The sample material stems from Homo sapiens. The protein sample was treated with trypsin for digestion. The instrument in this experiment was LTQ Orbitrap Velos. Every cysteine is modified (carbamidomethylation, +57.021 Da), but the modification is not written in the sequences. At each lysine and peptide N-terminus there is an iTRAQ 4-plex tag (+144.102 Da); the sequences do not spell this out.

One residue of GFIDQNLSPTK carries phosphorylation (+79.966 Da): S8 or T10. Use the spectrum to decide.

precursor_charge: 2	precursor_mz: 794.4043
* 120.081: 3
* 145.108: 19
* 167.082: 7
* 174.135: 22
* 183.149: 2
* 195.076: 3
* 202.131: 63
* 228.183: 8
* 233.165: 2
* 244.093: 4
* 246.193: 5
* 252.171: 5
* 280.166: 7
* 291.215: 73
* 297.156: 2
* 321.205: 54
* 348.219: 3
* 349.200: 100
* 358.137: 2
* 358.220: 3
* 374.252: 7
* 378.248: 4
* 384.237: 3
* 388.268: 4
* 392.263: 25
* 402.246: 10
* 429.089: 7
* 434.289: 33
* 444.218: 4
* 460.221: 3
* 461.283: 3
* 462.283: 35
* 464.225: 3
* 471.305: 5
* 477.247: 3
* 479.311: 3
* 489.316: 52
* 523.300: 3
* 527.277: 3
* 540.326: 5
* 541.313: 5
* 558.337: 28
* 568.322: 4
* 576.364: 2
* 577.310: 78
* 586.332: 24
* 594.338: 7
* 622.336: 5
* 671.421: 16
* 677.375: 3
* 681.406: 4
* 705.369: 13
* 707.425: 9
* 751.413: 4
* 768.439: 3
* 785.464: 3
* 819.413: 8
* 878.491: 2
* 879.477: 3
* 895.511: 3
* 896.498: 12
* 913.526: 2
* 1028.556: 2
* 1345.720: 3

Modification at S8 explains y2 at 392.263 and y3 at 489.316; modification at T10 does not. The peptide is GFIDQNLS(+79.97)PTK; the site is S8.

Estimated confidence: 99%
Identified fragments: 291.215 (y1); 392.263 (y2); 489.316 (y3); 202.131 (b1); 349.200 (b2); 462.283 (b3); 577.310 (b4); 705.369 (b5); 819.413 (b6); 374.252 (y2-H2O); 471.305 (y3-H2O); 558.337 (y4-H3PO4); 671.421 (y5-H3PO4); 785.464 (y6-H3PO4); 913.526 (y7-H3PO4); 1028.556 (y8-H3PO4); 174.135 (a1); 321.205 (a2); 434.289 (a3); 677.375 (a5); 244.093 (DQ internal); 358.137 (DQN internal); 120.081 (imm(F)); 145.108 (tag ion)